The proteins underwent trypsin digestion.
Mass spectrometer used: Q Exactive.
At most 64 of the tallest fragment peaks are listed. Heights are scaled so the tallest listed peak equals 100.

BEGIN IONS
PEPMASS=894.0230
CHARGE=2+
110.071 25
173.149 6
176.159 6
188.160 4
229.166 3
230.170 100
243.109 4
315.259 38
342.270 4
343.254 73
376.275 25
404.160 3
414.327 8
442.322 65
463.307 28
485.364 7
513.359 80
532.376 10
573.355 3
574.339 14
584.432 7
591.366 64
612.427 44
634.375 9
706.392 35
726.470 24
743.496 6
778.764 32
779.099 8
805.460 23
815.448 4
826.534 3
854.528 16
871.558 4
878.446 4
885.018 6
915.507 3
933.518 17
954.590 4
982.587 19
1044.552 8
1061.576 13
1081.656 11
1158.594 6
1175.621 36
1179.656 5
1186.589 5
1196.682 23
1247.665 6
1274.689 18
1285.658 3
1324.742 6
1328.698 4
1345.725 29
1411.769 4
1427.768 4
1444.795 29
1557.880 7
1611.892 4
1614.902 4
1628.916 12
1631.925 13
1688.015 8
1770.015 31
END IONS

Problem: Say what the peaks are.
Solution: 376.275 (y1+), 463.307 (y2+), 591.366 (y3+), 706.392 (y4+), 805.460 (y5+), 933.518 (y6+), 1061.576 (y7+), 1175.621 (y8+), 1274.689 (y9+), 1345.725 (y10+), 1444.795 (y11+), 343.254 (b1+), 442.322 (b2+), 513.359 (b3+), 612.427 (b4+), 726.470 (b5+), 854.528 (b6+), 982.587 (b7+), 1081.656 (b8+), 1196.682 (b9+), 1324.742 (b10+), 1411.769 (b11+), 573.355 (y3-H2O+), 574.339 (y3-NH3+), 915.507 (y6-H2O+), 1044.552 (y7-NH3+), 1158.594 (y8-NH3+), 1328.698 (y10-NH3+), 1427.768 (y11-NH3+), 1179.656 (b9-NH3+), 315.259 (a1+), 414.327 (a2+), 485.364 (a3+), 584.432 (a4+), 826.534 (a6+), 954.590 (a7+), 885.018 (prec-H2O++), 243.109 (internal-NQ), 230.170 (intact tag)

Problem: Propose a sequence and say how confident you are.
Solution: {"[TMT6plex]-IVAVNQQVDQSK[TMT6plex]": "99%"}

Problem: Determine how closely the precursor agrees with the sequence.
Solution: The deviation from the calculated m/z of 894.0250 is -2.2 ppm.